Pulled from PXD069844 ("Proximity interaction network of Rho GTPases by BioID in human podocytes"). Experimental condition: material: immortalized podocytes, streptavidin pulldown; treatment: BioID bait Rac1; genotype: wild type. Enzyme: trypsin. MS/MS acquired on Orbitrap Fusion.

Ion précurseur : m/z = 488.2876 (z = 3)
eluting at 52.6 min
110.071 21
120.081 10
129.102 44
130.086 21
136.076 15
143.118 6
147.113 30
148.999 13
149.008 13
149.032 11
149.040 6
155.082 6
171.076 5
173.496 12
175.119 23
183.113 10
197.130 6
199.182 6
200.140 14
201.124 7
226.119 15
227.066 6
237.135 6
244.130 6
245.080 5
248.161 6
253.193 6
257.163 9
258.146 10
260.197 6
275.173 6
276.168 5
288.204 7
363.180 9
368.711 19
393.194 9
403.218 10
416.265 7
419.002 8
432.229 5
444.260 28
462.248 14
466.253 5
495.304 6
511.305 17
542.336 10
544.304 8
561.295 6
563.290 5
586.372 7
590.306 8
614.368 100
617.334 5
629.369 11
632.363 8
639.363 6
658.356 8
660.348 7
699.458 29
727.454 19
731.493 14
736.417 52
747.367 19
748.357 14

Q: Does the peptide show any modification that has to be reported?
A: No, nothing to report.

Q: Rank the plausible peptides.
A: RSTVLGLPQHVQK
Certainty: 0.99

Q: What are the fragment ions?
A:
110.071,immonium H
129.102,y1-H2O
130.086,y1-NH3
147.113,y1
257.163,y2-H2O
258.146,y2-NH3
275.173,y2
363.180,internal PQH
368.711,y6^2
416.265,a4
444.260,b4
462.248,internal PQHV
511.305,y4
586.372,a6
590.306,internal PQHVQ
614.368,b6
639.363,y5
699.458,a7
727.454,b7
736.417,y6

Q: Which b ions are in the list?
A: b4, b6 and b7.

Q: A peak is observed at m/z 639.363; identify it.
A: Peak m/z 639.363 -> y5: the last 5 residues (QHVQK), charge 1+.

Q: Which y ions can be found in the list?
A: y1, y2, y4, y5 and y6.